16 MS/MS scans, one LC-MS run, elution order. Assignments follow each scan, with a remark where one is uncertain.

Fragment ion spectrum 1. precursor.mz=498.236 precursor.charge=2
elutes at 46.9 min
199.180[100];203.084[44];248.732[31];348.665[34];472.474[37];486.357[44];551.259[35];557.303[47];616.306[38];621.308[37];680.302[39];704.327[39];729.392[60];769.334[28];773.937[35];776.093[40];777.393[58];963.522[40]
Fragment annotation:
203.08: b2
551.26: y4
616.31: y5-CH4SO
680.30: y5
729.39: y6-CH4SO
Putative IDs:
  AMLEQTM(ox)R (highly likely)
PTMs: oxidation on M7; Formula: C39H70N12O14S2; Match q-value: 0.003; Source protein: GTPase Der (der, Q8KBK3)

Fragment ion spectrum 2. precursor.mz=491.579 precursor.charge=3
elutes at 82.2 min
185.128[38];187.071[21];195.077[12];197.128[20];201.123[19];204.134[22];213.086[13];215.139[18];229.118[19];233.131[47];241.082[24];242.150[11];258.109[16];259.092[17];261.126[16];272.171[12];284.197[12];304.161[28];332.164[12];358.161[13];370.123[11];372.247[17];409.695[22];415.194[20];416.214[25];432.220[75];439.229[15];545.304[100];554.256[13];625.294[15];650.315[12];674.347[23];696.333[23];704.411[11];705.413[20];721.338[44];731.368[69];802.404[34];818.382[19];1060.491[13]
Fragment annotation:
185.13: b2
187.07: int GE
201.12: int VE-CO
229.12: int VE
241.08: int EE-H2O
242.15: int LQ
258.11: int QE
259.09: int EE
284.20: b3
304.16: y2
358.16: int VEE
415.19: y3-NH3
432.22: y3
545.30: y4
674.35: y5
731.37: y6
802.40: y7
1060.49: y9
Putative IDs:
  ALVEEEAGELQER (almost certain)
PTMs: none; Formula: C61H101N17O25; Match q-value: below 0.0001; Source protein: Peptide chain release factor 1 (prfA, Q8KG45)

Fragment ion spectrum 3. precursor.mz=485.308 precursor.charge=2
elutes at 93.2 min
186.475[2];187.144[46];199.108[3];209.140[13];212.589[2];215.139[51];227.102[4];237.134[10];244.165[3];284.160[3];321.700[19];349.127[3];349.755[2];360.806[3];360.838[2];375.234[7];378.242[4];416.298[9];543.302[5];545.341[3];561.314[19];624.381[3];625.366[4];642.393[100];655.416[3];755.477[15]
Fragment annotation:
187.14: a2
199.11: int PE-CO
215.14: b2
227.10: int PE
321.70: y5^2
378.24: y6^2
416.30: y3
545.34: y4
624.38: y5-H2O
625.37: y5-NH3
642.39: y5
755.48: y6
Putative IDs:
  TLIPELKR (almost certain)
PTMs: none; Formula: C44H80N12O12; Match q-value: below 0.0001; Source protein: ATP phosphoribosyltransferase (hisG, Q8KB10)

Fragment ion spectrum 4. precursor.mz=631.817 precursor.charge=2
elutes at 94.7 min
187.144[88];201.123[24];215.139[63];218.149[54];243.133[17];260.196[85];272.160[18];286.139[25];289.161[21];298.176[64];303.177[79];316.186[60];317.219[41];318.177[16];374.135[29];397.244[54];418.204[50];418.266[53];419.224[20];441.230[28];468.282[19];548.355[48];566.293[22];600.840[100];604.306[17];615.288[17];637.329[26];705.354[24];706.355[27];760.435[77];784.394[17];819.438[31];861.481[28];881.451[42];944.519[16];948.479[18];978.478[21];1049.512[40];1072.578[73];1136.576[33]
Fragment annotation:
289.16: y2
604.31: y5
705.35: y6
Putative IDs:
  SDLELTLSDNR (highly likely)
PTMs: none; Formula: C51H87N15O22; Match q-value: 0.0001; Source protein: Polyphosphate kinase 2 (ppk2, O68984)

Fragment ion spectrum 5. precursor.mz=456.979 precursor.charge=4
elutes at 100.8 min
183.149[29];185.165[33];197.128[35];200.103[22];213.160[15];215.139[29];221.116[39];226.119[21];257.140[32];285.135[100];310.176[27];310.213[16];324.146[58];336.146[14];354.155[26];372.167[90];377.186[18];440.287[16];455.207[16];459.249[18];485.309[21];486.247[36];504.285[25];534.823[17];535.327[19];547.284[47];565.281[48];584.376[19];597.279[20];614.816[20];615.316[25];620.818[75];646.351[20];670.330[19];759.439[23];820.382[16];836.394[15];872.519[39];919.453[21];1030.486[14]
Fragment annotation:
257.14: a2
285.14: b2
310.18: y2
354.16: b3-H2O
372.17: b3
377.19: y8^3
486.25: b8-H2O^2
565.28: y8^2
597.28: b5
614.82: y9^2
615.32: y9^2 13C
670.33: y10-NH3^2
836.39: y6
Putative IDs:
  HFSPQVHRPEWNYK (highly likely)
PTMs: none; Formula: C85H117N25O21; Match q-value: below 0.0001; Source protein: Sulfite reductase, dissimilatory-type, alpha subunit (dsrA-1, Q8K5E9)

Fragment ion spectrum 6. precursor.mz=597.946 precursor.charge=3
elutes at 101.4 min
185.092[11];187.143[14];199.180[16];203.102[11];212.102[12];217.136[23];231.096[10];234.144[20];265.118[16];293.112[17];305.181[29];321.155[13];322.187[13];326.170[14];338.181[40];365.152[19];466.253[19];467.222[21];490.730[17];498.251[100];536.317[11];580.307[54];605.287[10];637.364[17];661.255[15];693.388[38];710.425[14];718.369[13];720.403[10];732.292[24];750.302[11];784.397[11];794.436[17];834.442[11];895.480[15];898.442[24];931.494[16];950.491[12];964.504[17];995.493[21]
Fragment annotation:
321.16: y2-NH3
338.18: y2
467.22: y3
580.31: y4
661.26: b5-H2O
693.39: y5
732.29: b6-H2O
750.30: b6
794.44: y6
895.48: y7
Putative IDs:
  EDYRDAM(ox)TTLLEYR (almost certain)
PTMs: oxidation on M7; Formula: C76H118N20O28S; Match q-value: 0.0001; Source protein: Transcriptional regulator (CT1571, Q8KC55)

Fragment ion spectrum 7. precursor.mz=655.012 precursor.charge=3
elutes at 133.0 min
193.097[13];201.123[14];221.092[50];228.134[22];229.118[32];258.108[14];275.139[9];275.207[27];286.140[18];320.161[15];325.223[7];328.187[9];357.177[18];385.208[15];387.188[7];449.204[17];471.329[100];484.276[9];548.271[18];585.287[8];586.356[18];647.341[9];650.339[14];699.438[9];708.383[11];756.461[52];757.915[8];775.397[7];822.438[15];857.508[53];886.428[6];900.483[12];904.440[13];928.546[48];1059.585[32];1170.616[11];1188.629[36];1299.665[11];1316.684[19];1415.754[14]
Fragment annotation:
193.10: a2
201.12: int VE-CO
221.09: b2
228.13: int VQ
229.12: int VE
258.11: int QE
275.21: y2
286.14: int GVE
320.16: b3
325.22: int PVK
328.19: int VEV
357.18: int VQE
385.21: int GVEV
387.19: int TGID
449.20: b4
471.33: y4
548.27: b5
586.36: y5
647.34: b6
650.34: y12-NH3^2
699.44: y6
708.38: y13^2
756.46: y7
757.92: y14^2
775.40: b7
822.44: y15^2
857.51: y8
886.43: b8-H2O
900.48: y17^2
904.44: b8
928.55: y9
1059.59: y10
1170.62: y11-H2O
1188.63: y11
1299.67: y12-NH3
1316.68: y12
1415.75: y13
Putative IDs:
  YGVEVVQEMATGIDPVKK (almost certain)
PTMs: none; Formula: C87H143N21O28S; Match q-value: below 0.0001; Source protein: Sulfide dehydrogenase, flavoprotein subunit (fccB-1, Q8KDN1)

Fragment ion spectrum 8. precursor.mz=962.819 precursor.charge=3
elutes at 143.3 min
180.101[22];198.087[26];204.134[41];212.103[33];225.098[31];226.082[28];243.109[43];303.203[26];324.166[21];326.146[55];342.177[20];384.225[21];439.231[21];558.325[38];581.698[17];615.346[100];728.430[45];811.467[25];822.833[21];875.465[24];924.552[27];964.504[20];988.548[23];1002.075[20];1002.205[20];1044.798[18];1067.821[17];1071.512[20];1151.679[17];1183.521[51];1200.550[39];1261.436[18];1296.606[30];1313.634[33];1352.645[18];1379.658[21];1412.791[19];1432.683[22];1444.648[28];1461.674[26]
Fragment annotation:
204.13: y2
212.10: int PN
225.10: b2-H2O
226.08: b2-NH3
243.11: b2
303.20: y3
324.17: b3-H2O
326.15: int PNN
342.18: b3
439.23: int PNNI
558.33: y6
615.35: y7
728.43: y8
811.47: y9-CH4SO
875.47: y9
924.55: y10-CH4SO
988.55: y10
1071.51: b9
1151.68: y12-CH4SO
1183.52: b10-NH3
1200.55: b10
1296.61: b11-NH3
1313.63: b11
Putative IDs:
  QNVSEELRDEIM(ox)PNNIIM(ox)IGPTGVGK (highly likely)
PTMs: oxidation on M12 and oxidation on M18; Formula: C121H204N34O43S2; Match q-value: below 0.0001; Source protein: ATP-dependent protease ATPase subunit HslU (hslU, Q8KD63)

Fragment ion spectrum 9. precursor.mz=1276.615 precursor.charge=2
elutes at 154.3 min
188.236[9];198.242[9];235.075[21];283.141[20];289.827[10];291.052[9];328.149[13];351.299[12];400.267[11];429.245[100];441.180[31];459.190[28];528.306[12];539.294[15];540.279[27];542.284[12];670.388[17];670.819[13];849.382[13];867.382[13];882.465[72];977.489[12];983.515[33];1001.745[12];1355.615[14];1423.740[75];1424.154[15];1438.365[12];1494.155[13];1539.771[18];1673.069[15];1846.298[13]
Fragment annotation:
235.08: int SM(ox)
283.14: int PNA
328.15: int PET
429.25: y4
459.19: b4-H2O
540.28: y5-NH3
542.28: int PETLT
670.39: y6
849.38: b7-H2O
882.47: y8
983.52: y9
1423.74: y13
Putative IDs:
  ELSM(ox)LNYFDPETLTPDIQPNAK (highly likely)
PTMs: oxidation on M4; Formula: C113H174N26O39S; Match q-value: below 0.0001; Source protein: Outer membrane protein assembly factor BamA (CT0266, Q8KFQ6)

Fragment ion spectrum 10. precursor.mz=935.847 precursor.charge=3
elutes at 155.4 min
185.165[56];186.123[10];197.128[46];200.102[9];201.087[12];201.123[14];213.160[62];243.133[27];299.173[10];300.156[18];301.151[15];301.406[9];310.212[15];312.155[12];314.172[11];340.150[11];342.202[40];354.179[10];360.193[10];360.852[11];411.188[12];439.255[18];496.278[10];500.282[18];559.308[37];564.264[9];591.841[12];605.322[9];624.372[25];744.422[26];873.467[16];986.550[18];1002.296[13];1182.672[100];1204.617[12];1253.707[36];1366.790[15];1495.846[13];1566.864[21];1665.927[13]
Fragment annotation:
185.17: a2
186.12: int GK
197.13: int PV
200.10: int AQ
201.09: int AE
201.12: int VT
213.16: b2
243.13: int LE
299.17: int AQV
300.16: int LDA
301.15: int AQT
310.21: int PVL
312.16: int PDV
314.17: int AEL
342.20: b3
439.26: int PVLE
496.28: int PVLEG
559.31: y5
591.84: y11^2
624.37: int PVLEGK
744.42: y7
873.47: y8
986.55: y9
1182.67: y11
1253.71: y12
1366.79: y13
1495.85: y14
1566.86: y15
1665.93: y16
Putative IDs:
  VLELDAAQTAQVAELAPVLEGKPDVTK (highly likely)
PTMs: none; Formula: C124H209N31O42; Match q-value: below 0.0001; Source protein: Type III restriction enzyme, res subunit (CT1730, Q8KBQ4)

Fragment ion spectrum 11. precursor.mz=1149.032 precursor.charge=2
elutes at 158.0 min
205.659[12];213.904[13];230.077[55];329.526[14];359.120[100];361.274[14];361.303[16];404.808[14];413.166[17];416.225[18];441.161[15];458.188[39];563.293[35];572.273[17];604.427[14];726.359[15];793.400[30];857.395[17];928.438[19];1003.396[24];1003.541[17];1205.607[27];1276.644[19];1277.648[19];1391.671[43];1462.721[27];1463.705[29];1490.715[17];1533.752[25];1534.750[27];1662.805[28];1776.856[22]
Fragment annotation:
230.08: b2
359.12: b3
416.23: y4-CH4SO
441.16: b4-NH3
458.19: b4
563.29: y5-CH4SO
726.36: y6
793.40: y7-CH4SO
857.40: y7
928.44: y8
1205.61: y11-CH4SO
1276.64: y12-CH4SO
1277.65: y12-CH4SO 13C
1391.67: y13-CH4SO
1533.75: y15-CH4SO
1534.75: y15-CH4SO 13C
Putative IDs:
  DNEVIEAADANNLAMVFTGM(ox)R (highly likely)
PTMs: oxidation on M20; Formula: C95H153N27O35S2; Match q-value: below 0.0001; Source protein: Bifunctional purine biosynthesis protein PurH (purH, Q8KFK6)

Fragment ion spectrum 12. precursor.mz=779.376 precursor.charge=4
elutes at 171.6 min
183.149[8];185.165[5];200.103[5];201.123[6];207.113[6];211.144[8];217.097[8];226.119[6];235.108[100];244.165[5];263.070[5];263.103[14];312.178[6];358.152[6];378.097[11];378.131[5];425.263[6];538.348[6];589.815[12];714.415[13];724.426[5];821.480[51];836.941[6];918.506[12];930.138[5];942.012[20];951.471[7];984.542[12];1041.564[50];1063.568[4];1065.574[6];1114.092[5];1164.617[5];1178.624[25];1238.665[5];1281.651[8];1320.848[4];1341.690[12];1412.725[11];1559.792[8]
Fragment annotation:
183.15: int PI-CO
211.14: int PI
235.11: a2
263.07: int DM(ox)
263.10: b2
312.18: y2
358.15: int YHG
378.10: int DDM(ox)
378.13: b3
425.26: y3
538.35: y4
589.82: y9^2
724.43: y5
821.48: y6
836.94: y13^2
942.01: y15^2
951.47: y23^3
984.54: y7
1041.56: y8
1063.57: y17^2
1114.09: y18^2
1164.62: y19^2
1178.62: y9
1341.69: y10
1412.73: y11
1559.79: y12
Putative IDs:
  DFDDM(ox)FTTDKPIIFAYHGYPWLIHR (almost certain)
PTMs: oxidation on M5; Formula: C148H204N34O39S; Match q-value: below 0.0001; Source protein: Probable phosphoketolase (CT1524, Q8KCA0)

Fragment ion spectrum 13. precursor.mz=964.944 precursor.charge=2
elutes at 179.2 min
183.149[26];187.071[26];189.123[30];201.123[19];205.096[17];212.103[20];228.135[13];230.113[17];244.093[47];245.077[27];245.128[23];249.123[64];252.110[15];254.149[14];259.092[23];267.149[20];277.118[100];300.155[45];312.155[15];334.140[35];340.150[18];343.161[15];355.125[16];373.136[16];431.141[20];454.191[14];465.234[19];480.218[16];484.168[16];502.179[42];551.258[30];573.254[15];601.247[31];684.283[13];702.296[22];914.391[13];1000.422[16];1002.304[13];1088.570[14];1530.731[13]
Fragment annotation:
189.12: y2
244.09: b3
300.16: y3-H2O
334.14: int EGF
355.13: b4-H2O
373.14: b4
431.14: int GDEE
465.23: y4
484.17: b5-H2O
502.18: b5
573.25: a6
601.25: b6
684.28: b7-H2O
702.30: b7
1000.42: b10-H2O
Putative IDs:
  AGDEEVTQTSLEGFFEGL (highly likely)
PTMs: none; Formula: C84H125N19O33; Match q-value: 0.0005; Source protein: NAD(P)-binding domain-containing protein (CT1076, Q8KDH4)

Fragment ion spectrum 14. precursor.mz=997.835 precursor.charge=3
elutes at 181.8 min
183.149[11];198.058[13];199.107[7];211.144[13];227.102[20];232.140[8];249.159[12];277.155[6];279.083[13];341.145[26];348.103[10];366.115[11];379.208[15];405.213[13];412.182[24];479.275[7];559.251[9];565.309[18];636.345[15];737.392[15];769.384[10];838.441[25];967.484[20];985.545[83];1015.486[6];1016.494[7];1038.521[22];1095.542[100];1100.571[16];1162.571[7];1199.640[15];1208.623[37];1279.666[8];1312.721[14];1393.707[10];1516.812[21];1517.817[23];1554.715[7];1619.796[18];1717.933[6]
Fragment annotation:
183.15: int PI-CO
199.11: int TP
211.14: int PI
227.10: int PE
232.14: y2
249.16: a2
277.16: b2
341.15: int PEN
379.21: y3
405.21: b3
412.18: int PENA
565.31: y5
636.35: y6
737.39: y7
838.44: y8
967.48: y9
1015.49: b9
1016.49: b9 13C
1038.52: y10
1095.54: y11
1208.62: y12
1279.67: y13
1393.71: y14
1619.80: y16
Putative IDs:
  YLQFGFTGTPIFPENALGAETTASVFGR (almost certain)
PTMs: none; Formula: C139H203N33O41; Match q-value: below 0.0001; Source protein: Type I restriction enzyme endonuclease subunit (hsdR, Q8KBB1)
Looks chimeric with: M(ox)MSIGFLVDPETALIWR, charge 2, m/z 998.01; its peaks: b2 279.08, b3 366.12, y8 985.55, y9 1100.57, y10 1199.64, y11 1312.72, y13 1516.81

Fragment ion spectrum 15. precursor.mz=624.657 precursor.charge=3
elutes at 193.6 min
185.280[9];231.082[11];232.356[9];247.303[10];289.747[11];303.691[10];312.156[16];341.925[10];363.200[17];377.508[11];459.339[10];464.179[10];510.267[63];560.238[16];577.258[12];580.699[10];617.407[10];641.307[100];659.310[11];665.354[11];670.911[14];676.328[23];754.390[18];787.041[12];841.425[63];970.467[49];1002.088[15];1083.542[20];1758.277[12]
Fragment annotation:
312.16: y5-H2O^2
363.20: y3
464.18: b4
510.27: y4
560.24: b5-NH3
577.26: b5
641.31: y5
659.31: b6-NH3
676.33: b6
754.39: y6
841.43: y7
970.47: y8
1083.54: y9
Putative IDs:
  YNDAIVILESLMFSTR (almost certain)
PTMs: none; Formula: C84H134N20O26S; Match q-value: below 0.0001; Source protein: Outer membrane lipoprotein BamD-like domain-containing protein (CT0017, Q8KGF1)

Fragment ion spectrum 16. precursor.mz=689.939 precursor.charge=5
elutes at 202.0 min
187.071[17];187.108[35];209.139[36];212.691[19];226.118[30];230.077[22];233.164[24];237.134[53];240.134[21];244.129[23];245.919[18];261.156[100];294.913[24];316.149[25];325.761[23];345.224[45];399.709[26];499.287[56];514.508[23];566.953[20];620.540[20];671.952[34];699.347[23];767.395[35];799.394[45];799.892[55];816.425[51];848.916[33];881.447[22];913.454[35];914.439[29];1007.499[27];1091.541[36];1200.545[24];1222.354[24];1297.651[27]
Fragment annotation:
240.13: b2-NH3
244.13: y2-NH3
261.16: y2
316.15: int SVE
499.29: b4
767.40: y14-CH4SO^2
799.39: y14^2
799.89: y14^2 13C
816.43: b7-H2O
848.92: y15^2
881.45: y16-CH4SO^2
913.45: y16^2
1091.54: b10
1297.65: y12-CH4SO
Putative IDs:
  KQEIFSTAADNQTSVEVHVLQGERPM(ox)ASDNK (about even)

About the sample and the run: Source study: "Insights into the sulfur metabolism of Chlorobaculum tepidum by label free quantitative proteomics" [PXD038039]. The sample analysed here came from Chlorobaculum tepidum TLS. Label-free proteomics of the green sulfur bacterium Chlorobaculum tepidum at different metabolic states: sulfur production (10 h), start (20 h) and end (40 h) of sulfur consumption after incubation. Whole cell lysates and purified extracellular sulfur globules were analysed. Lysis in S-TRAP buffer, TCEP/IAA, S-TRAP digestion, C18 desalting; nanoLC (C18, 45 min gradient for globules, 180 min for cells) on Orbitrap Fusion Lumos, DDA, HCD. Experimental condition: material: whole cell lysate; time: 20 hours post incubation. For digestion, trypsin was used. Ion dissociation was performed by HCD.